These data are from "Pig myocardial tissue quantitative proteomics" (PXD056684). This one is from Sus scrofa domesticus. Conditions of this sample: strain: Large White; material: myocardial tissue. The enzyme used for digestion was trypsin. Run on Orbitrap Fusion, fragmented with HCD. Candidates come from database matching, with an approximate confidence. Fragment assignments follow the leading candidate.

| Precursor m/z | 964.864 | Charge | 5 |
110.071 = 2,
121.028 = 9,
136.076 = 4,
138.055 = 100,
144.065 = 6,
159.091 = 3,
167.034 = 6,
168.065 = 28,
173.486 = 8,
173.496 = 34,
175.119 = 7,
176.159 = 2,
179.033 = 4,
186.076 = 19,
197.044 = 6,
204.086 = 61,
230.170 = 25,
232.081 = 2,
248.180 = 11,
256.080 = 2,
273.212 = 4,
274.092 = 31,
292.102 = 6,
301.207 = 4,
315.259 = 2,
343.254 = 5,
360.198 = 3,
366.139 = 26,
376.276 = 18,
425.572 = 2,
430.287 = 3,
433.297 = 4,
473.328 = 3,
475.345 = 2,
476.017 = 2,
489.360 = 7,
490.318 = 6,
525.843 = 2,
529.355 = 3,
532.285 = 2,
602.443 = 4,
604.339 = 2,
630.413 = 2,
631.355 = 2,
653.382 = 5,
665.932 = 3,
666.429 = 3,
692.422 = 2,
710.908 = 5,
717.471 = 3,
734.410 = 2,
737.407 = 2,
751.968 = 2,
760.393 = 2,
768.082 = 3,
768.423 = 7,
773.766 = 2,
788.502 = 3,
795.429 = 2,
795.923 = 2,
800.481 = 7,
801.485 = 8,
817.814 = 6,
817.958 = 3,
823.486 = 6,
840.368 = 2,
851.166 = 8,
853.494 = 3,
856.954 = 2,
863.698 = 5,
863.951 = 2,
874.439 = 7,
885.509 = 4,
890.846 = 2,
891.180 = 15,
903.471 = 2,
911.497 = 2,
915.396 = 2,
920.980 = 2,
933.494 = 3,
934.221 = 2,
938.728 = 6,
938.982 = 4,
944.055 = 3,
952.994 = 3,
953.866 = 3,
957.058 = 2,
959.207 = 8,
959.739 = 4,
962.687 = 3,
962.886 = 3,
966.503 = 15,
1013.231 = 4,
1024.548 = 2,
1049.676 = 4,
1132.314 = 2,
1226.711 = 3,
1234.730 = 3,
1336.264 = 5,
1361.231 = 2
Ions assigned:
138.055 → ox HexNAc fragment
204.086 → ox HexNAc
274.092 → ox NeuAc-H2O
168.065 → ox HexNAc-2H2O
366.139 → ox HexHexNAc
230.170 → tag ion
186.076 → ox HexNAc-H2O
376.276 → y1
891.180 → Y1^3+
144.065 → ox HexNAc fragment
823.486 → Y0^3+
292.102 → ox NeuAc
490.318 → y3
653.382 → y4
1336.264 → Y1^2+
343.254 → b1
1049.676 → b5
433.297 → y2
136.076 → Imm-Y
529.355 → b3
1234.730 → Y0^2+
430.287 → b2
666.429 → b8^2+ 13C
853.494 → y6
665.932 → b8^2+
315.259 → a1
532.285 → y8-H2O^2+
692.422 → b4
630.413 → b7^2+
Top hit: [TMT6plex]-LSVYK[TMT6plex]PLAGNNSLYGGK[TMT6plex] with an N-glycan of about 2352 Da, composition not settled
Confidence: 0.90
Neutral mass: 4819.284 Da